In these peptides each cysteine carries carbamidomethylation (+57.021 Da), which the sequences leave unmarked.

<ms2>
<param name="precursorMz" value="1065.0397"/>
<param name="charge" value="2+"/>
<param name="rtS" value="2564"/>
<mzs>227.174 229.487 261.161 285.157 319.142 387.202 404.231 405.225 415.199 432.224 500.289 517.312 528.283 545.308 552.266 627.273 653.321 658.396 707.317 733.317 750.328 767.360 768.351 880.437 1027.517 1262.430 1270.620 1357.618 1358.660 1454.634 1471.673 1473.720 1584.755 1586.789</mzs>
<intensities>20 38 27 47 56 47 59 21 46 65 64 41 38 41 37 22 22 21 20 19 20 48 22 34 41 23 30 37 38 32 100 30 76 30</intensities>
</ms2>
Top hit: LGNFLINSNEFLNTFEEK (very strong)
Intensity explained: 71%
Bond coverage: 11 of 17
Measured neutral mass: 2128.065 Da
Labelled peaks: 1471.673 y(12)+ | 1584.755 y(13)+ | 432.224 b(4)+ | 404.231 a(4)+ | 319.142 int(GNF) | 767.360 y(6)+ | 285.157 b(3)+ | 415.199 b(4)-NH3+ | 1027.517 y(8)+ | 517.312 a(5)+ | 545.308 b(5)+ | 528.283 b(5)-NH3+ | 552.266 y(4)+ | 1357.618 y(11)+ | 880.437 y(7)+ | 1454.634 y(12)-NH3+ | 1270.620 y(10)+ | 261.161 int(FL) | 653.321 y(5)+ | 658.396 b(6)+ | 750.328 y(6)-NH3+ | 227.174 int(LI)

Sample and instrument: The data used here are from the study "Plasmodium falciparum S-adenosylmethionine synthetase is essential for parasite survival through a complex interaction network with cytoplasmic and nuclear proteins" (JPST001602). Sample conditions: organism: Plasmodium falciparum; strain: NF54; extract: streptavidin pull-down of biotinylated proteins; method: nanoLC-MS/MS Orbitrap Exploris 480 DDA positive mode. The digestion used trypsin. The fragmentation method was HCD.